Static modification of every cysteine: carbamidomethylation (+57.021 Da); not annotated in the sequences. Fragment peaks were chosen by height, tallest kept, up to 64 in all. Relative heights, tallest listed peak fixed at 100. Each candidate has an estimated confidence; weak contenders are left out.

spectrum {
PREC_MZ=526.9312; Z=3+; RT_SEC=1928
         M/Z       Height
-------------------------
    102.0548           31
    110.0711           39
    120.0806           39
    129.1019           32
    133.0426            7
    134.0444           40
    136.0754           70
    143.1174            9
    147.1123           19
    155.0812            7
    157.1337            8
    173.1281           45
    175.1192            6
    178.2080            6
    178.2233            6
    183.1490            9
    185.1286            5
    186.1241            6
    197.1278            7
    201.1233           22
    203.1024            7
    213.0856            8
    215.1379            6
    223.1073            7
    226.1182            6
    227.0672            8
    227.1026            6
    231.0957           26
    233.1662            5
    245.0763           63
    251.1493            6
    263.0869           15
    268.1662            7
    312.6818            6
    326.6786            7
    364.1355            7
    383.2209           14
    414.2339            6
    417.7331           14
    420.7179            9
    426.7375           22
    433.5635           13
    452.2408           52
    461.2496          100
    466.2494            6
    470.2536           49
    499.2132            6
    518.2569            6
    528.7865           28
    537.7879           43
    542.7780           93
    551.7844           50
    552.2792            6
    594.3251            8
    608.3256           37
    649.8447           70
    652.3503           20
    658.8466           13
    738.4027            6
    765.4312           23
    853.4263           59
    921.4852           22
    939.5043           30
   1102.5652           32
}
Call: TARHSVLSSYLTED
Confidence: almost certain, 99%
Alternatives: none close
PTMs: none
Elemental formula: C67H107N19O25
Backbone bonds with an ion: 9 of 13
Observed mass: 1577.772 Da
Cleavage: one end was not made by the enzyme
Stretches of unproven order: T1-H4, S5-V6
Annotated peaks:
134.0444,y1
263.0869,y2
364.1355,y3
466.2494,b4
652.3503,b6
326.6786,b6++
765.4312,b7
383.2209,b7++
426.7375,b8++
939.5043,b9
470.2536,b9++
1102.5652,b10
551.7844,b10++
608.3256,b11++
658.8466,b12++
245.0763,y2-H2O
155.0812,b2-H2O
417.7331,b8-H2O++
921.4852,b9-H2O
461.2496,b9-H2O++
542.7780,b10-H2O++
649.8447,b12-H2O++
173.1281,int. LS-CO
197.1278,int. LT-H2O
201.1233,int. LS
203.1024,int. TE-CO
213.0856,int. TE-H2O
215.1379,int. LT
231.0957,int. TE
452.2408,int. ARHS
102.0548,imm(E)
110.0711,imm(H)
136.0754,imm(Y)
552.2792,b10++ 13C

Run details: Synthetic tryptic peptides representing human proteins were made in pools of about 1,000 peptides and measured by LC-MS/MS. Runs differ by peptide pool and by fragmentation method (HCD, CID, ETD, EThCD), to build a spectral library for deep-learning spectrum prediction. Conditions of this sample: run type: standard; material: synthetic tryptic peptide pool. Precursors were fragmented using HCD; instrument: Orbitrap Fusion ETD. Origin: chemical peptide synthesis.